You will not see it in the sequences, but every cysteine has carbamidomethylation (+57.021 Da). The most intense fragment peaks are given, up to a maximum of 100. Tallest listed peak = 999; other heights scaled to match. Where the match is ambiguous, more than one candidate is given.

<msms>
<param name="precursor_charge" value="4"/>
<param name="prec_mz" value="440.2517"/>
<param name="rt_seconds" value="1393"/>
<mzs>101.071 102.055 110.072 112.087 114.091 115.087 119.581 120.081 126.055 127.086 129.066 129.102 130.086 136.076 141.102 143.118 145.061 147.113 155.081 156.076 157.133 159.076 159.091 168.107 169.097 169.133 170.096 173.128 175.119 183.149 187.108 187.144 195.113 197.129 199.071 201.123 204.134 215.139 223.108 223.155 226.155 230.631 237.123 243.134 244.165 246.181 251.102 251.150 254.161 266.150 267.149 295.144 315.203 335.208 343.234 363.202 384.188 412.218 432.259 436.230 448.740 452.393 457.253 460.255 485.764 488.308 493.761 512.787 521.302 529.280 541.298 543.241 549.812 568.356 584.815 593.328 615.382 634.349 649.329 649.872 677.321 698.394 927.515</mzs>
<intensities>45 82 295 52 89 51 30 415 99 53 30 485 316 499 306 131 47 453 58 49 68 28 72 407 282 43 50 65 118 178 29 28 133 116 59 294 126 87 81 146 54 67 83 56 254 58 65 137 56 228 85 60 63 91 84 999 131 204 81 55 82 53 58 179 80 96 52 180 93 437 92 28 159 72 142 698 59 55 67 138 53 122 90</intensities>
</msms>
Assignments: 147.113 y1 | 315.203 y3 | 568.356 y5 | 521.302 y9++ | 549.812 y10++ | 593.328 y11++ | 649.872 y12++ | 698.394 y13++ | 169.097 b2 | 266.150 b3 | 363.202 b4 | 460.255 b5 | 129.102 y1-H2O | 130.086 y1-NH3 | 201.123 y2-NH3 | 927.515 y8-NH3 | 512.787 y9-NH3++ | 541.298 y10-NH3++ | 584.815 y11-NH3++ | 141.102 a2 | 335.208 a4 | 432.259 a5 | 127.086 int GP-CO | 145.061 int SG | 155.081 int GP | 195.113 int PP | 254.161 int RP | 112.087 immonium R-NH3 | 136.076 immonium Y
Proposed sequence: PAPPPISGPGYRPRPAK
Confidence in the match: 99%
Other contenders: -
Modified residues: none; Elemental formula: C81H128N24O20; Calculated monoisotopic mass: 1756.9737 Da; Precursor mass error: +2.3 ppm; Explained intensity: 54%; Bond coverage: 10 of 16; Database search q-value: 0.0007; Protein: Fibrinogen beta chain (FGB, F6PH38); Species: Equus caballus; Residues whose order the peaks leave open: P1-A2, P9-R12, P13-R14, P15-A16

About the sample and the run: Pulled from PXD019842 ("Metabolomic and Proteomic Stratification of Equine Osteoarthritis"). The sample was sourced from Equus caballus. Conditions of this sample: material: synovial fluid; extract: ProteoMiner depleted. The peptides come from proteins digested with trypsin. Instrument | Q Exactive.